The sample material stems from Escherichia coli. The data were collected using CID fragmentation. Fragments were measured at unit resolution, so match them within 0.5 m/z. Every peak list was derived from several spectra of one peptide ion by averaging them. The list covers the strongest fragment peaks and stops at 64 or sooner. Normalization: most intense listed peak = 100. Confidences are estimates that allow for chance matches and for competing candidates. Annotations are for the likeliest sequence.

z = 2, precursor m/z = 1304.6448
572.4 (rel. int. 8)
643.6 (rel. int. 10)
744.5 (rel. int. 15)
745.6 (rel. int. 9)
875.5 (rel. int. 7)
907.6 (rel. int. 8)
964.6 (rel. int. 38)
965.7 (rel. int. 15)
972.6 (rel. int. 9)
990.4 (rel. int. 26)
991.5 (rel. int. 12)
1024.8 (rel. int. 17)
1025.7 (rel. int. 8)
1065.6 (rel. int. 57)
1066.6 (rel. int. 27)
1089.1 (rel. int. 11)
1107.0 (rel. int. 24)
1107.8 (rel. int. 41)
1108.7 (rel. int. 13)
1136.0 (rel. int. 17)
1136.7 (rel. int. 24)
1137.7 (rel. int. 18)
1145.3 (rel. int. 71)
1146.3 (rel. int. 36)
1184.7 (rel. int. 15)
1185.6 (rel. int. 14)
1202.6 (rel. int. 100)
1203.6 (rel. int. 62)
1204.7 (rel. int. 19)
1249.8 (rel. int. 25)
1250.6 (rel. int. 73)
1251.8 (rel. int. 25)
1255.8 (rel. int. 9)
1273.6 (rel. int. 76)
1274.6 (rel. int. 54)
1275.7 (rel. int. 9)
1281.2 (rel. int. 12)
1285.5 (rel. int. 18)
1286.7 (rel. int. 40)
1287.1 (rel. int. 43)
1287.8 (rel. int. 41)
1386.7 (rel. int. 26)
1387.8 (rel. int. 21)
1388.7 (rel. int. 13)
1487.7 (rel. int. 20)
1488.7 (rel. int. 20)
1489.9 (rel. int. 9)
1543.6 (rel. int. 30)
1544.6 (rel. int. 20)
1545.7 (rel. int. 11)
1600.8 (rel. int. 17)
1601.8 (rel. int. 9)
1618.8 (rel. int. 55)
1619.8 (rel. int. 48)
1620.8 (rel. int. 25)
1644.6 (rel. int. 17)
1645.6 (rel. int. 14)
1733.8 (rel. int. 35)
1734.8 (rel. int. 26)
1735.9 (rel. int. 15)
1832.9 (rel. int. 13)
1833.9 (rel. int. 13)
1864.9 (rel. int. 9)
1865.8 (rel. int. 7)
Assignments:
ion	m/z
y11	1202.6
y12	1273.6
y22++	1145.3
y11 iso1	1203.6
y10	1065.6
y15	1618.8
y12 iso1	1274.6
y15 iso1	1619.8
y9	964.6
y16	1733.8
b15	1543.6
y10 iso1	1066.6
b10	990.4
y13	1386.7
y16 iso1	1734.8
y13 iso1	1387.8
y14	1487.7
b15 iso1	1544.6
y14 iso1	1488.7
b16	1644.6
y15-H2O	1600.8
y9 iso1	965.7
y7 or y14++	744.5
b16 iso1	1645.6
y17 iso1	1833.9
y17	1832.9
b10 iso1	991.5
b18	1864.9
y8	907.6
y5	572.4
b18 iso1	1865.8
b9	875.5
Peptide: FGDLGASQVDMTLAHTGYTAGQVLR
Estimated confidence: very high, 99%
Other contenders: n/a
Modifications: none
Elemental formula: C113H178N32O37S
Calculated mass: 2607.2751 Da
Intensity explained: 59%
Cleavages seen: 13 of 24
Protein match: L-lactate permease (lldP, P33231)
Location: 277-301
Organism: Escherichia coli
Residues the ladder does not order: F1-D3, L4-Q8, T19-A20, G21-R25